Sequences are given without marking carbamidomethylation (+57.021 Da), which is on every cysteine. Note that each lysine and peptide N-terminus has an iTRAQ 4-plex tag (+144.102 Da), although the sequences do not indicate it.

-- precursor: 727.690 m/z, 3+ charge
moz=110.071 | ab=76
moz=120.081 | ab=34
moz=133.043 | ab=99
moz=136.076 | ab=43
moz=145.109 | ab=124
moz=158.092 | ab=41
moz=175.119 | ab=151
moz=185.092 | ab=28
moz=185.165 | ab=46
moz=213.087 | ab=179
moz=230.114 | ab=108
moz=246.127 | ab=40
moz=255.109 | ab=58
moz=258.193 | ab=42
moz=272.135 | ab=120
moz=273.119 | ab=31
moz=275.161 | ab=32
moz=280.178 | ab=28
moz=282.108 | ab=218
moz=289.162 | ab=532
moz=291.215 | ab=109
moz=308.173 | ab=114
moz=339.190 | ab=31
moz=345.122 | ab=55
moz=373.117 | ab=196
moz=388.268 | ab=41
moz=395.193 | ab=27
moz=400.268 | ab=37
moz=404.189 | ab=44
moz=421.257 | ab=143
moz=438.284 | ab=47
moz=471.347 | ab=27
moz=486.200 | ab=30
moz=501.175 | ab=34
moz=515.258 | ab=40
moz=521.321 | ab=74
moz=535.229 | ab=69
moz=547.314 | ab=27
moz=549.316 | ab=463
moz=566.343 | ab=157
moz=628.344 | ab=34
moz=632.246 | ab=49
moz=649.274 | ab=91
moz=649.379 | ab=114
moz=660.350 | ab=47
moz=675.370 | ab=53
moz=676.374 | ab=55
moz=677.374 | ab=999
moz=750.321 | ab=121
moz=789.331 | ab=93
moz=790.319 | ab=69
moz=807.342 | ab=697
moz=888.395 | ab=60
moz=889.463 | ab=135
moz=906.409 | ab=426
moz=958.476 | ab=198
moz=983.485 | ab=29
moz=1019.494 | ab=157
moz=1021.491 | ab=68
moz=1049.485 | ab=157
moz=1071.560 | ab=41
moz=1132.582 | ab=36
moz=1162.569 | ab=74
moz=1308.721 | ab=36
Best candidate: YLQQPDCLLVGTNMDNR
Reliability: 99%
PTMs: only the fixed ones
Cleavages seen: 14 of 16
Protein match: Glycerol-3-phosphate phosphatase (Pgp, Q8CHP8)
Protein's organism: Mus musculus
Matched peaks: [(175.119, "y1"), (289.162, "y2"), (404.189, "y3"), (535.229, "y4"), (649.274, "y5"), (750.321, "y6"), (807.342, "y7"), (906.409, "y8"), (1019.494, "y9"), (1132.582, "y10"), (308.173, "b1"), (421.257, "b2"), (549.316, "b3"), (677.374, "b4"), (1049.485, "b7"), (1162.569, "b8"), (158.092, "y1-NH3"), (272.135, "y2-NH3"), (632.246, "y5-NH3"), (789.331, "y7-H2O"), (790.319, "y7-NH3"), (888.395, "y8-H2O"), (660.350, "b4-NH3"), (280.178, "a1"), (521.321, "a3"), (649.379, "a4"), (1021.491, "a7"), (185.092, "PD-CO internal"), (213.087, "PD internal"), (255.109, "GTN-H2O internal"), (273.119, "GTN internal"), (373.117, "PDC internal"), (486.200, "PDCL internal"), (501.175, "QPDC internal"), (133.043, "C(cam) immonium"), (136.076, "Y immonium"), (145.109, "tag ion")]

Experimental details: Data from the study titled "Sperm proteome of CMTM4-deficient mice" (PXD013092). Sample organism: Mus musculus. Sample details: material: sperm; itraq mix: Cmtm4 knockout and wild type. The peptides result from digestion with trypsin. Analysis was carried out on Q Exactive.